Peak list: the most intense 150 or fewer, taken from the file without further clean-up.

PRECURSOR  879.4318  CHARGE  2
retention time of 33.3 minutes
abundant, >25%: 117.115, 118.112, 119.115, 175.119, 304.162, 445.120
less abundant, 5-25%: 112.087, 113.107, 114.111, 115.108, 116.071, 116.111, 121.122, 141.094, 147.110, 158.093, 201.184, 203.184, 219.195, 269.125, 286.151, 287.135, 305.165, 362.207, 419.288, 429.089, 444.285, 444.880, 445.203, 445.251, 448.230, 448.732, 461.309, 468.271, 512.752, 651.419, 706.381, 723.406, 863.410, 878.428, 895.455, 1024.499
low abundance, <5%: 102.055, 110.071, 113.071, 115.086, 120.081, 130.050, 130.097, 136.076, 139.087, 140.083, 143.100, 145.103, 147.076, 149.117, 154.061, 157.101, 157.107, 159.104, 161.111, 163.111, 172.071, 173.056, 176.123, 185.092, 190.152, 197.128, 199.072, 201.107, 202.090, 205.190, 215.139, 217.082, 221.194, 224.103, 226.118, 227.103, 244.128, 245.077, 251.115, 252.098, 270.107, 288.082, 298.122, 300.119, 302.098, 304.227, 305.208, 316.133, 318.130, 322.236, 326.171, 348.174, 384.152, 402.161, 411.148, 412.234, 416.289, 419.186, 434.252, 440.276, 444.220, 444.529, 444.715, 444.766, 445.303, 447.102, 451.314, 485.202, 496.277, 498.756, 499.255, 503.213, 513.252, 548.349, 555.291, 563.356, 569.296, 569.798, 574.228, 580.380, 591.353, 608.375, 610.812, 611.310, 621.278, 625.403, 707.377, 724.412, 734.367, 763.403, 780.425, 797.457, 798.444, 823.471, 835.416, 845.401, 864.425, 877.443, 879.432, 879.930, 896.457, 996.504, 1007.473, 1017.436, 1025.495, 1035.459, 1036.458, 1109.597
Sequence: (itraq8)-RFDGDELTTDER, very strong
Mass error: -2.5 ppm
Explained intensity: 55%
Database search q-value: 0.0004
From protein: Zinc finger ZZ-type and EF-hand domain containing 1 (Zzef1, D3ZG78)
Protein positions: 2506-2517
Precursor neutral mass: 1756.849 Da
Order not shown by the fragments: none
Ion assignments:
y1	175.119
y2	304.162
y3	419.186
y5	621.278
y6	734.367
y7	863.410
y9	1035.459
b1	461.309
b2	608.375
b3	723.406
b4	780.425
b5	895.455
b6	1024.499
b6^2+	512.752
b7^2+	569.296
y1-H2O	157.107
y1-NH3	158.093
y2-H2O	286.151
y2-NH3	287.135
y3-NH3	402.161
y4-NH3	503.213
y7-H2O	845.401
y9-H2O	1017.436
b2-NH3	591.353
b3-NH3	706.381
b4-NH3	763.403
b5-H2O	877.443
b6-NH3	1007.473
b8-H2O^2+	610.812
a2	580.380
a6	996.504
precursor^2+	879.432
int. DGD	288.082
int. TTD-H2O	300.119
int. GDE	302.098
int. TTD	318.130
imm. E	102.055
imm. R-NH3	112.087
tag ion	305.208
reporter	113.107
reporter	114.111
reporter	115.108
reporter	116.111
reporter	117.115
reporter	118.112
reporter	119.115
reporter	121.122
y1 isotope	176.123
y2 isotope	305.165
b6^2+ isotope	513.252
b7^2+ isotope	569.798
b8-H2O^2+ isotope	611.310
b3-NH3 isotope	707.377
b3 isotope	724.412
y7 isotope	864.425
precursor^2+ isotope	879.930
b5 isotope	896.457
b6 isotope	1025.495
y9 isotope	1036.458

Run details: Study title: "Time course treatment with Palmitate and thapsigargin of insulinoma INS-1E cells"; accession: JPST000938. The analysed material came from Rattus rattus. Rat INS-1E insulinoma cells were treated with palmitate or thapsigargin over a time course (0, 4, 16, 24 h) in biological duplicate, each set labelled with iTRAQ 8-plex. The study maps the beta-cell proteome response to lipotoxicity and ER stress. Recorded for this sample: material: INS-1E insulinoma cells; strain: INS-1E. Enzymatic digestion was performed using trypsin. Precursors were fragmented using HCD; instrument: LTQ Orbitrap Velos.